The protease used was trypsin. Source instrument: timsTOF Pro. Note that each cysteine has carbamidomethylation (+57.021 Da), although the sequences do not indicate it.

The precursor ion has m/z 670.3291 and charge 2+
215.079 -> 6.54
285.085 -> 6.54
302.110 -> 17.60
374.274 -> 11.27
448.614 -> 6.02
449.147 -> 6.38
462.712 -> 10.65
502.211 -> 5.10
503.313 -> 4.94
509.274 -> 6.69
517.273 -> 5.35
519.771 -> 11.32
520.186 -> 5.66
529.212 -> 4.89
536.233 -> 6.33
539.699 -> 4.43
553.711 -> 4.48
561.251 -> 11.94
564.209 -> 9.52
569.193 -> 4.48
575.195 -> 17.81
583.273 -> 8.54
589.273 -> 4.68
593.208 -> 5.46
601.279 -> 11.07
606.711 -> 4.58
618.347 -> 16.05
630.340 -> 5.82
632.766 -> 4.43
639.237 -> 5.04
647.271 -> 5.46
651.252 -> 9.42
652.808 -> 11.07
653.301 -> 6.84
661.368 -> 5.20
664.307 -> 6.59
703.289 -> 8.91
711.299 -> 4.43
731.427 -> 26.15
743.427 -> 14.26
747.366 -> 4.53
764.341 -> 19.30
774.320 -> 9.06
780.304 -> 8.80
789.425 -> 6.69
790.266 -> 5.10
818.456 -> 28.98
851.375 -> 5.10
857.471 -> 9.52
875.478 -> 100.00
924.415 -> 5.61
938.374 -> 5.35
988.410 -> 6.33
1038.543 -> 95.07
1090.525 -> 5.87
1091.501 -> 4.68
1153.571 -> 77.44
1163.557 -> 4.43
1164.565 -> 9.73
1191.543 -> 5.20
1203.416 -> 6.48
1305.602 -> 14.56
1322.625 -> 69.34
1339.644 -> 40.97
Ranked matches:
1. WDYGSLDEVKK (0.99)
Formula: C61H90N14O20; Monoisotopic mass: 1338.6456 Da; Measured neutral mass: 1338.644 Da; Stretches of unproven order: V9-K11
Peak labels: y3 = 374.274 | y4 = 503.313 | y5 = 618.347 | y6 = 731.427 | y7 = 818.456 | y8 = 875.478 | y9 = 1038.543 | y9^2+ = 519.771 | y10 = 1153.571 | b2 = 302.110 | y8-H2O = 857.471 | p = 1339.644